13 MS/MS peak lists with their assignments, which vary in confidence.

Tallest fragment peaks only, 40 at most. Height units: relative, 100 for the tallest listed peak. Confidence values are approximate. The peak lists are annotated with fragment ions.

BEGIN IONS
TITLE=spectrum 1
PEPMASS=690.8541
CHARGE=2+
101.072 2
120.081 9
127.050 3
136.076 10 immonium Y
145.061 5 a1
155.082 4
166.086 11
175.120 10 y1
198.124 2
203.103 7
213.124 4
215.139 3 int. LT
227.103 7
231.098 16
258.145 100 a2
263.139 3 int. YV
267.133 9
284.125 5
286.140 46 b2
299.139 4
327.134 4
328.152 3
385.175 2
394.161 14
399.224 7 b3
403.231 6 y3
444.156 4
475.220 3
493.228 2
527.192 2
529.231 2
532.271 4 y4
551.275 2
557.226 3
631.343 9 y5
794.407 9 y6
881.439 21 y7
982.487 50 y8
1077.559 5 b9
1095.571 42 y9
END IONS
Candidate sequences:
- D[Carbamidomethyl]LLTSYVEVER	about even, 55%
- [Carbamidomethyl]-DLLTSYVEVER	less likely, 15%

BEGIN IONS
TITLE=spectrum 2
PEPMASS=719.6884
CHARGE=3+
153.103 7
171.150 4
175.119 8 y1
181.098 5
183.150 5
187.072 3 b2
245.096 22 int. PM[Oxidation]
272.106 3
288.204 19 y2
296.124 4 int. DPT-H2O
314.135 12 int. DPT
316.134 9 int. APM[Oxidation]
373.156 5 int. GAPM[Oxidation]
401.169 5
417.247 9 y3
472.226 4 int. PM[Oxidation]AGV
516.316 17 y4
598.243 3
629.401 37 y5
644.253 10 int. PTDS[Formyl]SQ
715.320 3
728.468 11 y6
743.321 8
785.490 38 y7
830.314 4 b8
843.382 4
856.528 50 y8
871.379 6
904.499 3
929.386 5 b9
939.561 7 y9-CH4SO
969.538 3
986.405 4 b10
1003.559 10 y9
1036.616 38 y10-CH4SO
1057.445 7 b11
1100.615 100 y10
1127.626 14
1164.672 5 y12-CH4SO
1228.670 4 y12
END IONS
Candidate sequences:
- ADPTDS[Formyl]SQVGAPM[Oxidation]AGVLVELR	less likely, 30%
- ADPTDSS[Formyl]QVGAPM[Oxidation]AGVLVELR	less likely, 30%
- ADPT[Formyl]DSSQVGAPM[Oxidation]AGVLVELR	less likely, 20%
- [Formyl]-ADPTDSSQVGAPM[Oxidation]AGVLVELR	less likely, 5%

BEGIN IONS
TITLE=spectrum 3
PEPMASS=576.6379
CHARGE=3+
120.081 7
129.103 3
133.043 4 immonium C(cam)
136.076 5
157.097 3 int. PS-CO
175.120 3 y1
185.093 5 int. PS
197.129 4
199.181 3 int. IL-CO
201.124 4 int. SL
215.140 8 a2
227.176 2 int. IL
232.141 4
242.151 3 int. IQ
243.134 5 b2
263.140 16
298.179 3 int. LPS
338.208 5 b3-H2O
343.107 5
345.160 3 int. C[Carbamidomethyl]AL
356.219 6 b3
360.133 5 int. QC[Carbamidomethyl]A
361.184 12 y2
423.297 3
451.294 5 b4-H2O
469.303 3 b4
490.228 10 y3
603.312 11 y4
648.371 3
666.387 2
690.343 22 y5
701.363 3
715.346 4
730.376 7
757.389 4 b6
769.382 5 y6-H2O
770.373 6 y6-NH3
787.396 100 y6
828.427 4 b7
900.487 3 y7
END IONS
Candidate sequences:
- EILIQC[Carbamidomethyl]ALPSLEE[Carbamidomethyl]R	more likely than not, 70%

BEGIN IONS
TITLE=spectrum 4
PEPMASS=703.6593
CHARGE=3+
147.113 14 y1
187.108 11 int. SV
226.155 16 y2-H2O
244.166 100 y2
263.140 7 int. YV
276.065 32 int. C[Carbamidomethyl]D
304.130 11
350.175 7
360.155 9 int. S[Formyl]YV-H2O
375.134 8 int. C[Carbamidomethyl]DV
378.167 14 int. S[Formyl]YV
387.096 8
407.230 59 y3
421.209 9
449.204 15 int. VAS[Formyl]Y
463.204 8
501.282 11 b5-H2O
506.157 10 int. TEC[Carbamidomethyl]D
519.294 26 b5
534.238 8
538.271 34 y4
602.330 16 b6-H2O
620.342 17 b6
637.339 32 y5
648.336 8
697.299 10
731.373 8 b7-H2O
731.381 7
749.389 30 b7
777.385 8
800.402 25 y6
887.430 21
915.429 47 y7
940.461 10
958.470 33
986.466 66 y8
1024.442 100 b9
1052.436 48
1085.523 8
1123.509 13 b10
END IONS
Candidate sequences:
- KFGSVTEC[Carbamidomethyl]DVAS[Formyl]YVMYPK	highly likely, 90%

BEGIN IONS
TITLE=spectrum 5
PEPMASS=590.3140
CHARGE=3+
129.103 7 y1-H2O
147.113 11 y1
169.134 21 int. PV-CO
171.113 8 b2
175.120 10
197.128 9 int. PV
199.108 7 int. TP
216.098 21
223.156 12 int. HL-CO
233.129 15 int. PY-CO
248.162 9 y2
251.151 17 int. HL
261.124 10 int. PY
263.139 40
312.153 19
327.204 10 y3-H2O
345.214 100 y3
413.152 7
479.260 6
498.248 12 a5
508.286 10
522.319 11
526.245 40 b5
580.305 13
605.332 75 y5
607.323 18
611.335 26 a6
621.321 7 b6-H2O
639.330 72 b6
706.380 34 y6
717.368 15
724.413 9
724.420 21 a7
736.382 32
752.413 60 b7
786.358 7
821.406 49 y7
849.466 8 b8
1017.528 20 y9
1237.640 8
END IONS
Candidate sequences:
- IGSMHLLPVN[Deamidated]TPYPTK	almost certain, 99%

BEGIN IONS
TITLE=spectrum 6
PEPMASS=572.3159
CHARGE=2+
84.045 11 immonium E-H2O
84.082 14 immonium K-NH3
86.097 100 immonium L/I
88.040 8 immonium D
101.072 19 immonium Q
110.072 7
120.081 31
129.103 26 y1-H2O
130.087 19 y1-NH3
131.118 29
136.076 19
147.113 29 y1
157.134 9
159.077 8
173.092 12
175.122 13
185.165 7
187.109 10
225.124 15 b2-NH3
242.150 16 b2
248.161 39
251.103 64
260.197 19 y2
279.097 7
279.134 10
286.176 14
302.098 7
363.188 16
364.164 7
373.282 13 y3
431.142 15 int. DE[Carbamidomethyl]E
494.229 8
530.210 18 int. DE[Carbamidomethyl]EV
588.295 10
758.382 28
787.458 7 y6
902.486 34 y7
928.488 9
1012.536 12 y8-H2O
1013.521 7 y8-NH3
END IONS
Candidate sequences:
- LQDE[Carbamidomethyl]EVILK	less likely, 35%
- LQDEE[Carbamidomethyl]VILK	less likely, 35%

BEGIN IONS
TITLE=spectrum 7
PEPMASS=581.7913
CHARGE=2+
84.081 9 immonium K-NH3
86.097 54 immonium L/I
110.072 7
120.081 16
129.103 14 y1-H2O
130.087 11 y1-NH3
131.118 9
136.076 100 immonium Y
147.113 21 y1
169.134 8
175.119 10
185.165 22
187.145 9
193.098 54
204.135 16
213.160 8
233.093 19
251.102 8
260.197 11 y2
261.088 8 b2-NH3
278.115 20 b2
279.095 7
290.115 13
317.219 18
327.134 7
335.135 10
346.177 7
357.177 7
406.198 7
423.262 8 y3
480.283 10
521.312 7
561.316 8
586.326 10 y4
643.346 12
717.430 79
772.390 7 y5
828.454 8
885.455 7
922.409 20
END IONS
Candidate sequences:
- YNLE[Carbamidomethyl]YYLK	more likely than not, 65%
- [Carbamidomethyl]-YNLEYYLK	less likely, 5%

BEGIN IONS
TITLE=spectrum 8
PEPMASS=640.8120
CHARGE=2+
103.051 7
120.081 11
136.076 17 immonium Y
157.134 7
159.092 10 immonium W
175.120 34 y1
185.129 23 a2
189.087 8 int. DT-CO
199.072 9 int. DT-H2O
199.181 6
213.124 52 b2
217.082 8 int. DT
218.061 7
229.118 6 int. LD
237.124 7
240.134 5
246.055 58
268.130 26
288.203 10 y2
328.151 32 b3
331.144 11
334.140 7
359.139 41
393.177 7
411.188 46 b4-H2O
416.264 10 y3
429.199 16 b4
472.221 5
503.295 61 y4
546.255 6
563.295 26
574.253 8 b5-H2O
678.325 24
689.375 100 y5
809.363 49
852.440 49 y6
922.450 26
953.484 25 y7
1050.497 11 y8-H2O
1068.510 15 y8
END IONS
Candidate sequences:
- [Formyl]-ALDTYWSQLR	highly likely, 85%

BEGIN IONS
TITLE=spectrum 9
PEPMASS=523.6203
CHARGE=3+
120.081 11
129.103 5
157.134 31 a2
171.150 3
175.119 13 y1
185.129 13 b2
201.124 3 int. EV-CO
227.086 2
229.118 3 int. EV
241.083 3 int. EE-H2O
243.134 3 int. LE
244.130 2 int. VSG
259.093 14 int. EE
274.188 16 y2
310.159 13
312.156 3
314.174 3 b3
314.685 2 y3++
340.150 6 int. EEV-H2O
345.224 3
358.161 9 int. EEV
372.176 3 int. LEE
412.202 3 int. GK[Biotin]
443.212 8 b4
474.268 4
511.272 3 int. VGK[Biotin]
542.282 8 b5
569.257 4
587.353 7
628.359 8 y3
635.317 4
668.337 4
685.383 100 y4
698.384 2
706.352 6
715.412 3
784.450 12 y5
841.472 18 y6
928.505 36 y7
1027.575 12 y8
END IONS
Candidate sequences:
- ALEEVVSGVGK[Biotin]VR	highly likely, 90%

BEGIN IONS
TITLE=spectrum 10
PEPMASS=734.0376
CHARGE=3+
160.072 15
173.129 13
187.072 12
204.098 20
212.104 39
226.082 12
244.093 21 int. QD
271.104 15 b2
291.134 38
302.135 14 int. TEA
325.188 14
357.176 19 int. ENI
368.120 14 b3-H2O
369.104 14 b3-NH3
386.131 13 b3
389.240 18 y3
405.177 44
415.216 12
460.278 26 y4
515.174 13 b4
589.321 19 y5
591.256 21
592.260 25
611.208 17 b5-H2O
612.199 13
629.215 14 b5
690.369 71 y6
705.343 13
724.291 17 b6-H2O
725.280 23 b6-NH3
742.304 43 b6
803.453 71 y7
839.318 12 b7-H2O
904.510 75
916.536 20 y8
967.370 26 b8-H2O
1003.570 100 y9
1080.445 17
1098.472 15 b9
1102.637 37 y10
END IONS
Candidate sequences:
- [Formyl]-NQDENIDQLVSILTEALEK	highly likely, 85%

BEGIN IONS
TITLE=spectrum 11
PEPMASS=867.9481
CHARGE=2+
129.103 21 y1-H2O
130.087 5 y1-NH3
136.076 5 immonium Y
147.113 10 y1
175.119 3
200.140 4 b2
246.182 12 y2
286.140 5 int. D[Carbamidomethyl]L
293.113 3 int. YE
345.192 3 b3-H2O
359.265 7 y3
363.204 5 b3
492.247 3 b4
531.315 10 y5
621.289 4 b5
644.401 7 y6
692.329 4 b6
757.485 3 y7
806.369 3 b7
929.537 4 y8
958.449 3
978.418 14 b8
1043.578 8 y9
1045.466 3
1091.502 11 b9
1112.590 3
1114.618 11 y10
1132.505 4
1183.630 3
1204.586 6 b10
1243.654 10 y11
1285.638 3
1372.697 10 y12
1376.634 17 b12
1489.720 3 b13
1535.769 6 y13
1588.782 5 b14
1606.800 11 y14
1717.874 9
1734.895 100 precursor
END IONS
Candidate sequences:
- KAYEEAND[Carbamidomethyl]LLGDIVK	highly likely, 90%

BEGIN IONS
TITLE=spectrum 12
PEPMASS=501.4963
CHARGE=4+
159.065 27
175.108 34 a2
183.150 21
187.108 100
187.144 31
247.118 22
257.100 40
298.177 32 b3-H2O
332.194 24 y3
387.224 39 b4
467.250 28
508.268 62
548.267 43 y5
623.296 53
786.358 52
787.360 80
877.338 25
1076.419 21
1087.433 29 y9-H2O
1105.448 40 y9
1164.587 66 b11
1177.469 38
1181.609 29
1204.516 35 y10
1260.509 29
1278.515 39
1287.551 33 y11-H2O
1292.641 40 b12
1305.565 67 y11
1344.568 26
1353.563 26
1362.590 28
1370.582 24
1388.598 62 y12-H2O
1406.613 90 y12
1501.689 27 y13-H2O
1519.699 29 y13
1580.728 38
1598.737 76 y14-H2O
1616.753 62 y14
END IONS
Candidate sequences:
- TTLAPLTTVIDQYSEGQK with a calcium ion in place of two protons (+37.947 Da); the site is not settled	highly likely, 90%

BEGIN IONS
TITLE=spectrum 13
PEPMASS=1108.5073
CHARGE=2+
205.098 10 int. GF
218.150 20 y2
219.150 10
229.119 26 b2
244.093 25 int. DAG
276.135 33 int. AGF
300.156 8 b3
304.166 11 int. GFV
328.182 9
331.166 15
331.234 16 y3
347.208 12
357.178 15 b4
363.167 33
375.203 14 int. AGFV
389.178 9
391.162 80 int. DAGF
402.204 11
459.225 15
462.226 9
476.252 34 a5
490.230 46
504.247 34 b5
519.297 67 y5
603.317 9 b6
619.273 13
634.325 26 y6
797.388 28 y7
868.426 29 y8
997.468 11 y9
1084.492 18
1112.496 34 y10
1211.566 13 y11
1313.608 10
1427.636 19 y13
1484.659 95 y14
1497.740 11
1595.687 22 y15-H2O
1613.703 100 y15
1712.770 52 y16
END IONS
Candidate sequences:
- IDAGFVEGDTVS[Formyl]EAYDGMIAK	highly likely, 90%

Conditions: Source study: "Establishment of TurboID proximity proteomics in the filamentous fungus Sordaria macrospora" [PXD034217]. Sample source (organism): Sordaria macrospora. The study establishes TurboID-based proximity labeling (BioID) in the filamentous fungus Sordaria macrospora, using the STRIPAK complex interactor SCI1 as bait. Four biological replicates of a deletion strain complemented with SCI1-TurboID and four of a control strain expressing free TurboID were biotin-boosted, and biotinylated proteins were affinity-enriched and quantified label-free. Proteins were subjected to digestion with trypsin. Measurements were performed with Q Exactive HF as the instrument. Multiply charged fragments may be listed at their singly charged m/z, since the data were charge-deconvoluted.